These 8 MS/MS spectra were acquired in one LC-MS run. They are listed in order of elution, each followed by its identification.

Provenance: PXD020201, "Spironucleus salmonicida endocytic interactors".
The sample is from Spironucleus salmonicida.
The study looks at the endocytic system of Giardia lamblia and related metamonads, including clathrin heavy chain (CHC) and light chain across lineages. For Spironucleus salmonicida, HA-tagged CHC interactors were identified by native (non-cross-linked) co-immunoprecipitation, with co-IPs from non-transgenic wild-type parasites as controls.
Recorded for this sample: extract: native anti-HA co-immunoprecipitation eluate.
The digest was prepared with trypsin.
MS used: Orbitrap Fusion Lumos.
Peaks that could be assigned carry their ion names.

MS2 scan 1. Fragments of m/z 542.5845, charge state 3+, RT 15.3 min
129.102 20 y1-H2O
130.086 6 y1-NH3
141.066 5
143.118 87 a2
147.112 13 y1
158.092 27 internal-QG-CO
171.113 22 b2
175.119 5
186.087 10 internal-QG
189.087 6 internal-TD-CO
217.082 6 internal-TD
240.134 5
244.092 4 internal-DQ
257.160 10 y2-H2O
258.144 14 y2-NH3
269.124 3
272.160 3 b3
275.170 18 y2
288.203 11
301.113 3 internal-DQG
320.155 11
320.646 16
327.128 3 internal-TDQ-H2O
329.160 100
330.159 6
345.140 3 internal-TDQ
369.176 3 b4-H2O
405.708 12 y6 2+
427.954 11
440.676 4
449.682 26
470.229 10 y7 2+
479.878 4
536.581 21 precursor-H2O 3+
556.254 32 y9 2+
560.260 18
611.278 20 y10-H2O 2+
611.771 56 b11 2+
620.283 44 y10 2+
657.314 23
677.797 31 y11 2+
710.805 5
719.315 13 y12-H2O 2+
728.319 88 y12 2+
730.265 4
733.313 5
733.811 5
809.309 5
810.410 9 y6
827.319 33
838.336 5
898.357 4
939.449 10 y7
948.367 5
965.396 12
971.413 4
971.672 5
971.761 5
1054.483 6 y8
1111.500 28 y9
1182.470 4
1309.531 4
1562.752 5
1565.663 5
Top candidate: GLTDQGDEYRSEQK
Chance of being right: 99%
Other contenders: -
Calculated mass: 1624.7329 Da; Intensity explained: 64%; Precursor neutral mass: 1624.732 Da

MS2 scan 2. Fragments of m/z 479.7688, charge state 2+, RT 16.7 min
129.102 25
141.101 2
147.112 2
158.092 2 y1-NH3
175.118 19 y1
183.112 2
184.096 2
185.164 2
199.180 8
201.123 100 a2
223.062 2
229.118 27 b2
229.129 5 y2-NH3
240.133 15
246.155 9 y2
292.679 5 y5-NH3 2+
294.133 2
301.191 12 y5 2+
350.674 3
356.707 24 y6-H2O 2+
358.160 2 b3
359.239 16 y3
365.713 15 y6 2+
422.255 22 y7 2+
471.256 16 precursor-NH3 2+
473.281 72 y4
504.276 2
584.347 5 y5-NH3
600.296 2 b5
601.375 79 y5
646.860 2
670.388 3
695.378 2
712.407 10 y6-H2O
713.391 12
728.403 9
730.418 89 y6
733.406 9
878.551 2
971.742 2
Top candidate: DLEKNLAR
Chance of being right: 99%
Other contenders: -
Calculated mass: 957.5243 Da; Intensity explained: 83%; Precursor neutral mass: 957.523 Da

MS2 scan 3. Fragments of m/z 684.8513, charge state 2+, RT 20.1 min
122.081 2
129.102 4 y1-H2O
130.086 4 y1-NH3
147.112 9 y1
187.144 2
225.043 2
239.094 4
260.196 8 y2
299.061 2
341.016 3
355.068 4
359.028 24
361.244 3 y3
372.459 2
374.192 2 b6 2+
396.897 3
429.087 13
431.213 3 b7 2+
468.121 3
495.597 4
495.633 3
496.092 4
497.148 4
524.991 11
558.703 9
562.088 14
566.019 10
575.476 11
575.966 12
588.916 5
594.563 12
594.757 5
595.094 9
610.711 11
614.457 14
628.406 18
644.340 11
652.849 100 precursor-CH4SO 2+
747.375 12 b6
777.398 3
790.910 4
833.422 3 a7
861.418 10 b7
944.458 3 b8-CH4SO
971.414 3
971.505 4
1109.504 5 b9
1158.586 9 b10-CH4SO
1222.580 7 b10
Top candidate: RDSFIQNM(ox)TLK
Chance of being right: 90%
Other contenders: -
Calculated mass: 1367.6867 Da; Intensity explained: 43%; Precursor neutral mass: 1367.688 Da

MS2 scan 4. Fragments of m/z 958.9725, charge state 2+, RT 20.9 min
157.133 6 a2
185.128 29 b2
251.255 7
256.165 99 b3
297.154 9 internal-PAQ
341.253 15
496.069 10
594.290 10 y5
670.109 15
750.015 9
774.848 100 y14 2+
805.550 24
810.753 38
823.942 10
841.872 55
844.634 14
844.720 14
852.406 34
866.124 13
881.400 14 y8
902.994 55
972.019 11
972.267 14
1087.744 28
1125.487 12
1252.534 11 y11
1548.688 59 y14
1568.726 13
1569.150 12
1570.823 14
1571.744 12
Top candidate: LAALPAQQNESAETSQMK
Chance of being right: 90%
Other contenders: -
Calculated mass: 1915.9309 Da; Intensity explained: 44%; Precursor neutral mass: 1915.930 Da

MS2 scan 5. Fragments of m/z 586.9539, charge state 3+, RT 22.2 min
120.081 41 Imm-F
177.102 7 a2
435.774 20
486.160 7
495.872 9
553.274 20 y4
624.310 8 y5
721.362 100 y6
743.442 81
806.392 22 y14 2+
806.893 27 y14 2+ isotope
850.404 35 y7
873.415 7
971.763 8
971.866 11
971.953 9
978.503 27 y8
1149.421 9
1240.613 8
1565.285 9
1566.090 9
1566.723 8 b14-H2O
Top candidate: FGSEVNFKEPAYSQR
Chance of being right: 90%
Other contenders: -
Calculated mass: 1757.8373 Da; Intensity explained: 61%; Precursor neutral mass: 1757.840 Da

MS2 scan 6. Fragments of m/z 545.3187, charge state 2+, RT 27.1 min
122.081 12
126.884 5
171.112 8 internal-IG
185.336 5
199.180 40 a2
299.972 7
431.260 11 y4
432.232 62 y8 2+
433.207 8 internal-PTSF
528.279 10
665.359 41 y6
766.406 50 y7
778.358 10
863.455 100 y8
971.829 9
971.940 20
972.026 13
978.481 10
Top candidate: LIPTSFIGNK
Chance of being right: 90%
Other contenders: -
Calculated mass: 1088.6230 Da; Intensity explained: 76%; Precursor neutral mass: 1088.623 Da

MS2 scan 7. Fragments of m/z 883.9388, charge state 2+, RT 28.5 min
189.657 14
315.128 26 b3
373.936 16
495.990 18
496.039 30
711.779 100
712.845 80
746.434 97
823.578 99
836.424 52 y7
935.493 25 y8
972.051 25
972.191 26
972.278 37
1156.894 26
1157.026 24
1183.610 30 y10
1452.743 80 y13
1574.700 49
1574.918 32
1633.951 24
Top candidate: NAEPTAFTVTQADFVR
Chance of being right: 90%
Other contenders: -
Calculated mass: 1765.8635 Da; Intensity explained: 23%; Precursor neutral mass: 1765.863 Da

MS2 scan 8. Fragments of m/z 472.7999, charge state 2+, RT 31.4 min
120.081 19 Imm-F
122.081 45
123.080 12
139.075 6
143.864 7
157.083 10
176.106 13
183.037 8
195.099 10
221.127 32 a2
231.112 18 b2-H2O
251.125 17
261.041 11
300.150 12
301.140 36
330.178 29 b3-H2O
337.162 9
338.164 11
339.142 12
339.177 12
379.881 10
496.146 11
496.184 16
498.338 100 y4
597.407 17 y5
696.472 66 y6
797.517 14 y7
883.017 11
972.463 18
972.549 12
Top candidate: FTVVPILR
Chance of being right: 99%
Other contenders: -
Calculated mass: 943.5855 Da; Intensity explained: 49%; Precursor neutral mass: 943.585 Da